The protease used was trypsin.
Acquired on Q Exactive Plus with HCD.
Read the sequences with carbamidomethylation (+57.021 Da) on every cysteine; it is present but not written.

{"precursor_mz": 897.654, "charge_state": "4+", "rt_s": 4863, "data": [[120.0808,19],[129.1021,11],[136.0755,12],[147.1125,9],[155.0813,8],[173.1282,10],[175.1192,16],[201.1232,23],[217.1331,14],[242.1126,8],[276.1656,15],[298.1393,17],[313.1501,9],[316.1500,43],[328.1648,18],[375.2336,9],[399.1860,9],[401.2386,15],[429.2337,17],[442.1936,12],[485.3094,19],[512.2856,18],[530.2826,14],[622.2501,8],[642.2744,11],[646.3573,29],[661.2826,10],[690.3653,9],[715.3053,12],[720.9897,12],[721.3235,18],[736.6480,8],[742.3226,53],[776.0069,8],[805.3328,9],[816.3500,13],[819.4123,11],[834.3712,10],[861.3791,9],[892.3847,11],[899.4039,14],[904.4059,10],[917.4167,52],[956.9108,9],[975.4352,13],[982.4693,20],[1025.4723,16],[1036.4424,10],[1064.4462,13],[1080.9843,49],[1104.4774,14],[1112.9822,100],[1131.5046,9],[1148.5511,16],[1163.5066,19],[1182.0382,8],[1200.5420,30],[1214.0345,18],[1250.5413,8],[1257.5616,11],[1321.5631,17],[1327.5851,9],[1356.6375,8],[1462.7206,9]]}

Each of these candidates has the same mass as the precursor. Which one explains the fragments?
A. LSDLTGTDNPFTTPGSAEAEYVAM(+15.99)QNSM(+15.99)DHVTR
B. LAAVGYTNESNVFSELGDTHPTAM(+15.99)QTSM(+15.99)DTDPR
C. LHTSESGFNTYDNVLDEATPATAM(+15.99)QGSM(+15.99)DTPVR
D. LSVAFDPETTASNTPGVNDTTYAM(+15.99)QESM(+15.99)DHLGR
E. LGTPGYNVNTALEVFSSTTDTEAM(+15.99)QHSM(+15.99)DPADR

Answer: A (LSDLTGTDNPFTTPGSAEAEYVAM(+15.99)QNSM(+15.99)DHVTR). b and y ion matches: 22 for A, 2 for B, 2 for C, 2 for D and 2 for E.

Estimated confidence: near certain, 99%
Assignments:
immonium F	120.0808
immonium Y	136.0755
int(PG)	155.0813
a2	173.1282
y1	175.1192
b2	201.1232
int(PGS)	242.1126
y2	276.1656
b3-18	298.1393
int(PGSA)	313.1501
b3	316.1500
y3	375.2336
a4	401.2386
b4	429.2337
int(PGSAE)	442.1936
y4	512.2856
b5	530.2826
y11^2	661.2826
y20^3	742.3226
y21^3	776.0069
y7	861.3791
y15^2	892.3847
b9-18	899.4039
b9	917.4167
y16^2	956.9108
y8	975.4352
y19^2	1064.4462
y20-64^2	1080.9843
y20-17^2	1104.4774
y20^2	1112.9822
y21-64^2	1131.5046
y21^2	1163.5066
y22-64^2	1182.0382
y22^2	1214.0345
y10	1250.5413
y11-64	1257.5616
y11	1321.5631
y24-17^2	1327.5851
y12-64	1356.6375